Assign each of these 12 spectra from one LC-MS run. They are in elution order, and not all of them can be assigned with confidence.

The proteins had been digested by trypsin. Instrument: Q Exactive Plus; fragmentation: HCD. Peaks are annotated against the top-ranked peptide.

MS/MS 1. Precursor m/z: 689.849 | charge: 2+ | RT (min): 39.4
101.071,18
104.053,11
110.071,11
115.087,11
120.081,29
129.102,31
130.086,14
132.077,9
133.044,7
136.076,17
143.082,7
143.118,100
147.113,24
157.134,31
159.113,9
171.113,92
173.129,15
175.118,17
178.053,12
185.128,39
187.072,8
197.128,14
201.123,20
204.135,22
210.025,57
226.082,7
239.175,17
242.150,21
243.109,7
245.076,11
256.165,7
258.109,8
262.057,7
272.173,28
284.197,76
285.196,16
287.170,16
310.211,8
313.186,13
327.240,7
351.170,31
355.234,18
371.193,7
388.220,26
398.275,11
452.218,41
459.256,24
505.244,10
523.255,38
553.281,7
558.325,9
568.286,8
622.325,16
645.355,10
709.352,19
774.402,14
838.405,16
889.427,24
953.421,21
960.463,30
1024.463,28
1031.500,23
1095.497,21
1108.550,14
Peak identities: no assignments
Sequences that fit: no confident match

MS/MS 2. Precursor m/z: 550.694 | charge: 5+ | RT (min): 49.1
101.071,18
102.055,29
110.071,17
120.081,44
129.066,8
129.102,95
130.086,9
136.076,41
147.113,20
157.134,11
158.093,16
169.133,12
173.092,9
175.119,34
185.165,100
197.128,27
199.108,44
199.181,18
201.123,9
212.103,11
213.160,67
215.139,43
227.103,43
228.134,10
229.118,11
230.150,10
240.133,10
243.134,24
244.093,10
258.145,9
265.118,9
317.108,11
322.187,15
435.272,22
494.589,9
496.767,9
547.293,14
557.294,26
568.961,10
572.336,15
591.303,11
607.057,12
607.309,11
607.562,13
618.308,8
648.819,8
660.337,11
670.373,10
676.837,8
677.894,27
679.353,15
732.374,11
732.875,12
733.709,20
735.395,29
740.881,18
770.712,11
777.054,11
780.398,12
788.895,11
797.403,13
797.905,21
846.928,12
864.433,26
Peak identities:
y1: 147.113
y6: 660.337
y11^2: 591.303
y12^2: 648.819
y14^2: 740.881
b5: 557.294
b6: 670.373
b15^3: 568.961
y1-H2O: 129.102
y1-NH3: 130.086
y2-NH3: 258.145
y14-NH3^2: 732.374
y15-NH3^2: 788.895
imm. Q: 101.071
imm. E: 102.055
imm. H: 110.071
y14-NH3^2 isotope: 732.875
Sequences that fit:
#1 KLEADINELEIALDHANKANAEAQK with an M+1 precursor | highly likely
Modifications: none
Explained intensity: 25%
Order not fixed by the main ion series: K1-D5, N7-I11, A12-L13, A16-A19, N20-Q24

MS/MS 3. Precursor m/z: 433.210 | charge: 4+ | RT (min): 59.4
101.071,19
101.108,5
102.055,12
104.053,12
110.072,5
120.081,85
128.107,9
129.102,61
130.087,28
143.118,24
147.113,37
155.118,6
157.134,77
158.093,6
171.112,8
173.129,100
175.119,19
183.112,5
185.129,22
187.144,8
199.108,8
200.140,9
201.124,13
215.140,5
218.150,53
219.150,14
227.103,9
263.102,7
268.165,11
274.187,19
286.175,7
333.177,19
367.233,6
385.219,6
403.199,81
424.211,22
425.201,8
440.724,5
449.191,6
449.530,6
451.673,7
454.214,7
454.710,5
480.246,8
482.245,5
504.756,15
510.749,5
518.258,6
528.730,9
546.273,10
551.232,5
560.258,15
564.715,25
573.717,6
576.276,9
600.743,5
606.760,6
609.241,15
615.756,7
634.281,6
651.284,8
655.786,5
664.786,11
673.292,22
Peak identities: no assignments
Sequences that fit: not identified

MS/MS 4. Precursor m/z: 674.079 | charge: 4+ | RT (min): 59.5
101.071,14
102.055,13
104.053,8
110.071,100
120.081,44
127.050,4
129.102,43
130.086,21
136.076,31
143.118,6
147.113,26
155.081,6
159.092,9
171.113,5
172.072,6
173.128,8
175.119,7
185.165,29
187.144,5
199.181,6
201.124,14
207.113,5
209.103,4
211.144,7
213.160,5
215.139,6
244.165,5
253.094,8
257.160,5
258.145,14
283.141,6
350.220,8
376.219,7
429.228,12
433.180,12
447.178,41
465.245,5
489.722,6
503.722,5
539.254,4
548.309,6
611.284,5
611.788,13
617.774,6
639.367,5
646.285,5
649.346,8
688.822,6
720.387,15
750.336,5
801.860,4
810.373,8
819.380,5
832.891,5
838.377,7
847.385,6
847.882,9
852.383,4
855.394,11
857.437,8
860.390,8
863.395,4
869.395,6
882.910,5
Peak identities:
y1: 147.113
y3: 376.219
y5: 548.309
y6: 649.346
y7: 720.387
y8: 857.437
y8^2: 429.228
b2: 213.160
b3: 350.220
b4: 465.245
b7: 855.394
b10^2: 617.774
b11^2: 646.285
b15^2: 869.395
y1-H2O: 129.102
y1-NH3: 130.086
y2-H2O: 257.160
y2-NH3: 258.145
b7-NH3: 838.377
b15-H2O^2: 860.390
a2: 185.165
int. GL-CO: 143.118
int. GL: 171.113
int. TV-CO: 173.128
int. TV: 201.124
int. HA: 209.103
int. HD: 253.094
imm. Q: 101.071
imm. E: 102.055
imm. M: 104.053
imm. H: 110.071
imm. F: 120.081
Sequences that fit:
#1 VIHDNFEIVEGLMTTVHATTATQK plus a calcium ion in place of two protons (+37.947 Da), site not determined | highly likely
Source protein: Glyceraldehyde-3-phosphate dehydrogenase (R4J9E2)

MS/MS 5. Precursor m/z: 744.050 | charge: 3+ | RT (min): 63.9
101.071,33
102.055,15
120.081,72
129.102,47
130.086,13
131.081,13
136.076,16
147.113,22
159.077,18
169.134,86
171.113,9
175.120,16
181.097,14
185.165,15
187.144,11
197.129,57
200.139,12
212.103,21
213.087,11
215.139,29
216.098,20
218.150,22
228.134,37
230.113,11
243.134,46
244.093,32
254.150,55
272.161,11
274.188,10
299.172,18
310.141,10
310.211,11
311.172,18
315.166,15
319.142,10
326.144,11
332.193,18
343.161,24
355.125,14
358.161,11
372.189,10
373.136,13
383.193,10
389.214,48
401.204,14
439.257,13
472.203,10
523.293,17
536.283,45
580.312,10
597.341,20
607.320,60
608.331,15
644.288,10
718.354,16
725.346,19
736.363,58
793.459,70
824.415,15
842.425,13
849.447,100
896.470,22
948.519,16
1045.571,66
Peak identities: no assignments
Sequences that fit: unknown

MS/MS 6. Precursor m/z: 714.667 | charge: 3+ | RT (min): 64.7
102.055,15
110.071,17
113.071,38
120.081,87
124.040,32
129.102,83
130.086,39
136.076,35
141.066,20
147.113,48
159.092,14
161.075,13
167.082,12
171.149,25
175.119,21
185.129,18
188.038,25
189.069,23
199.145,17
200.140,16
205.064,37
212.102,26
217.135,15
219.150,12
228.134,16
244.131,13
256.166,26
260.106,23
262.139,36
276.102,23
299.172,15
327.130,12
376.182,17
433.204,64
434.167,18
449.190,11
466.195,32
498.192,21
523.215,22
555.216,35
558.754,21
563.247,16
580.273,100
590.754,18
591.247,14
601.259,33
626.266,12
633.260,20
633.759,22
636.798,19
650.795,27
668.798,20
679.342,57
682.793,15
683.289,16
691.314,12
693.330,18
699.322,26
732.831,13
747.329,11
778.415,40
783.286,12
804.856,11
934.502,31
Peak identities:
y1: 147.113
y2: 262.139
y3: 376.182
y4: 433.204
y5: 580.273
y6: 679.342
y7: 778.415
y9: 934.502
y12^2: 650.795
y13^2: 699.322
b2: 205.064
b3: 276.102
y1-H2O: 129.102
y1-NH3: 130.086
y2-H2O: 244.131
y5-NH3: 563.247
b2-CH4SO: 141.066
b3-CH4SO: 212.102
precursor-CH4SO^3: 693.330
int. VV-CO: 171.149
int. AL: 185.129
int. VV: 199.145
int. LN-CO: 200.140
int. LN: 228.134
int. VGV: 256.166
int. ALN: 299.172
int. FGND: 434.167
imm. E: 102.055
imm. F: 120.081
Sequences that fit:
#1 GM(+15.99)ALNLEPDNVGVVVFGNDK plus a calcium ion in place of two protons (+37.947 Da), site not determined | highly likely

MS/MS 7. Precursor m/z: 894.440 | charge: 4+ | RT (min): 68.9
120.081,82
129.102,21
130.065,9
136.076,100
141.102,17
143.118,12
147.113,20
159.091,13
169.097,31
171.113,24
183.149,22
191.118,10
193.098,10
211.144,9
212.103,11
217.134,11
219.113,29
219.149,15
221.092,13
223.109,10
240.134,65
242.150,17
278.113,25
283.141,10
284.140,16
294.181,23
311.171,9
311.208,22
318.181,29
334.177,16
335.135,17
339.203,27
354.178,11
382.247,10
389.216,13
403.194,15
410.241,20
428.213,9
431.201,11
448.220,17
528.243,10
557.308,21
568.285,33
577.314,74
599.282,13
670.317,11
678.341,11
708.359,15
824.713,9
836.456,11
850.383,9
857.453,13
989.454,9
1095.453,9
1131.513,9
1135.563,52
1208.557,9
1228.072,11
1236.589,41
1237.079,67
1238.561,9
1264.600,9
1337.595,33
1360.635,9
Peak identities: no assignments
Sequences that fit: none found

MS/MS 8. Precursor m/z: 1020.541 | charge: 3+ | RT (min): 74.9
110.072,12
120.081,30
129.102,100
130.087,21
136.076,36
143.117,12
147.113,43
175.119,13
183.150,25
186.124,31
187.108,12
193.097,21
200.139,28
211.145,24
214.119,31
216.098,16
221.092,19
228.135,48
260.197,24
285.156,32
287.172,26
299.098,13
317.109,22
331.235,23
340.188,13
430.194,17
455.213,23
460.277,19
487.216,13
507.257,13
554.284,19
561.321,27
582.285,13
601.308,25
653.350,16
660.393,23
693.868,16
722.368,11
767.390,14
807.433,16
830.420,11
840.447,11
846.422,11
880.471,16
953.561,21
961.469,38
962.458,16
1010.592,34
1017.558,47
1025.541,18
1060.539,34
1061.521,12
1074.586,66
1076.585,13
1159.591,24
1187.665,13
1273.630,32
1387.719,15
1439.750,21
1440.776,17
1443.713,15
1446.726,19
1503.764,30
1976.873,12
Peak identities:
y1: 147.113
y2: 260.197
y3: 331.235
y4: 460.277
y5: 561.321
y6: 660.393
y7: 807.433
y9: 1017.558
y10: 1074.586
y11: 1187.665
y14: 1446.726
y15: 1503.764
b8: 846.422
b11: 1159.591
b12: 1273.630
b13^2: 693.868
b14: 1443.713
b14^2: 722.368
y1-H2O: 129.102
y1-NH3: 130.087
y9-CH4SO: 953.561
y10-CH4SO: 1010.592
b22-H2O^2: 1061.521
int. GIG: 228.135
int. NIG: 285.156
int. TGK: 287.172
int. GGSD: 317.109
Sequences that fit:
#1 GC(+57.02)TGKQITDVVNIGIGGSDLGPLM(+15.99)VTEALK | highly likely
Modifications: carbamidomethylation on C2 and oxidation on M24
Explained intensity: 52%
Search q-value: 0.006
Order not fixed by the main ion series: G1-T8, D9-V11, G17-D19, P22-L23

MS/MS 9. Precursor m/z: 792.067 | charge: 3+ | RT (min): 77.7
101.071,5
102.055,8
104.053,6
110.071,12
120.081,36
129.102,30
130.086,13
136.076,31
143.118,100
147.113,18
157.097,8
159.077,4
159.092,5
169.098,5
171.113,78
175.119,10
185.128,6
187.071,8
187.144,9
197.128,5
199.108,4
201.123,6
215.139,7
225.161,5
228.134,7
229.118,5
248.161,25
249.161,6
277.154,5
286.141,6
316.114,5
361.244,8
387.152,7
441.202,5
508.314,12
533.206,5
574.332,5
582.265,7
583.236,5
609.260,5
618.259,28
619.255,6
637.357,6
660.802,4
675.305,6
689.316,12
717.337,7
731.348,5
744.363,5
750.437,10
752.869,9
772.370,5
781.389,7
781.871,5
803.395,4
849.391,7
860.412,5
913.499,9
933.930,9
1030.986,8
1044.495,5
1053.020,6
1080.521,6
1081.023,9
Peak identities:
y1: 147.113
y2: 248.161
y3: 361.244
y4: 508.314
y5: 637.357
y6: 750.437
y7: 913.499
y12^2: 752.869
y13^2: 803.395
y18^2: 1053.020
b2: 171.113
y1-H2O: 129.102
y1-NH3: 130.086
y12-NH3^2: 744.363
y18-NH3^2: 1044.495
a2: 143.118
int. VG: 157.097
int. GE-CO: 159.077
int. AL: 185.128
int. GE: 187.071
int. LT-CO: 187.144
int. LT-H2O: 197.128
int. TP: 199.108
int. DL-CO: 201.123
int. LT: 215.139
int. DL: 229.118
int. LY-CO: 249.161
int. LY: 277.154
int. VGE: 286.141
int. GEE: 316.114
int. GEEA: 387.152
imm. E: 102.055
imm. F: 120.081
imm. Y: 136.076
Sequences that fit:
#1 AVVGEEALTPDDLLYLEFLTK, carrying a potassium ion in place of a proton (+37.956 Da) at an undetermined site | highly likely

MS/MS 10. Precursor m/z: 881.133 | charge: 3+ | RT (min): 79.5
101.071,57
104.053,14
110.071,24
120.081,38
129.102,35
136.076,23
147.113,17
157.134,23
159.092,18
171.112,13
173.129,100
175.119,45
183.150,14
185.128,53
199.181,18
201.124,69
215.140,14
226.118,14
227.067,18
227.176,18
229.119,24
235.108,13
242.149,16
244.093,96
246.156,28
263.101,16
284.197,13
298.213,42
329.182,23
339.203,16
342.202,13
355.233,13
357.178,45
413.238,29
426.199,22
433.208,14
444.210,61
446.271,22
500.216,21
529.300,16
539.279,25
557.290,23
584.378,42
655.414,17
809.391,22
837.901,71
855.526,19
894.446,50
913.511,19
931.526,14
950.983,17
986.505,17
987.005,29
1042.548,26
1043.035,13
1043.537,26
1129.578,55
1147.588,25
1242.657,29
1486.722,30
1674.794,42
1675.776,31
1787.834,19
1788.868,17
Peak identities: no assignments
Sequences that fit: unknown

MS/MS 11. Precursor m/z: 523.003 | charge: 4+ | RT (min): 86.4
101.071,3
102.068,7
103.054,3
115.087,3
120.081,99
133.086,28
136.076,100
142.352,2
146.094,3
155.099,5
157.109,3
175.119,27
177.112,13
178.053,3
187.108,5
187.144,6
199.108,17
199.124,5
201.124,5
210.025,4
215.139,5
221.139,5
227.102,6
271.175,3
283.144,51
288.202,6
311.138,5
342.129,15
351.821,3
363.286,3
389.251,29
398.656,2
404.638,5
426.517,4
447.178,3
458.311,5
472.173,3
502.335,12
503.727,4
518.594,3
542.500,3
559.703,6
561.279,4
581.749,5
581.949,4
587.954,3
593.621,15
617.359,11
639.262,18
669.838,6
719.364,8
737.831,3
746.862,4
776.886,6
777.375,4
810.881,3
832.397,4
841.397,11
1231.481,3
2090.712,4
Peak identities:
y1: 175.119
y2: 288.202
y3: 389.251
y4: 502.335
y5: 617.359
y11^2: 669.838
y12^2: 719.364
y13^2: 776.886
y14^2: 841.397
b2: 311.138
b10: 1231.481
y1-H2O: 157.109
y2-NH3: 271.175
y14-H2O^2: 832.397
a2: 283.144
int. IT-CO: 187.144
int. PE-CO: 199.108
int. IT: 215.139
int. PE: 227.102
int. PED: 342.129
imm. Q: 101.071
imm. F: 120.081
imm. Y: 136.076
Sequences that fit:
#1 FYPEDVAEELIQDITLR + a potassium ion in place of a proton (+37.956 Da) (site open) | highly likely

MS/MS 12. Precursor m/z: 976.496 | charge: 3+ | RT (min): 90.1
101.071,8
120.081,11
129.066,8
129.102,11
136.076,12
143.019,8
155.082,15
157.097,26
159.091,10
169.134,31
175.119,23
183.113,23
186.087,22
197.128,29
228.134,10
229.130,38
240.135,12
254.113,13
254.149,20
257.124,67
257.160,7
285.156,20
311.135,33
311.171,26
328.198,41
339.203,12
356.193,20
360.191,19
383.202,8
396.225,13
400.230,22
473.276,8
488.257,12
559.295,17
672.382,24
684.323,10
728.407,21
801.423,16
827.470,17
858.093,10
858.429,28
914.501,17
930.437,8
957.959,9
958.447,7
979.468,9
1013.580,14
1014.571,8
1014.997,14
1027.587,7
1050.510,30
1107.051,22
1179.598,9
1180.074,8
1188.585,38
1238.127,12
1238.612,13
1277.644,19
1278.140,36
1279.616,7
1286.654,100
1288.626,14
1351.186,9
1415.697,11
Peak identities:
y1: 175.119
y5: 488.257
y6: 559.295
y7: 672.382
y8: 801.423
y9: 914.501
y10: 1013.580
y18^2: 979.468
y19^2: 1014.997
y20^2: 1050.510
y21^2: 1107.051
y22^2: 1188.585
y23^2: 1238.127
y24^2: 1286.654
b2: 157.097
b3: 228.134
b4: 285.156
b5: 356.193
y2-NH3: 229.130
y22-NH3^2: 1180.074
y24-H2O^2: 1277.644
y24-NH3^2: 1278.140
a2: 129.102
a4: 257.160
a5: 328.198
int. GA-CO: 101.071
int. GA: 129.066
int. PV-CO: 169.134
int. NA: 186.087
int. PV: 197.128
int. NAA: 257.124
int. PVY: 360.191
int. PVYL: 473.276
imm. Y: 136.076
Sequences that fit:
#1 VGAGAPVYLAAVMEYLAAEVLELAGNAAR with a calcium ion in place of two protons (+37.947 Da) (unlocalised) | highly likely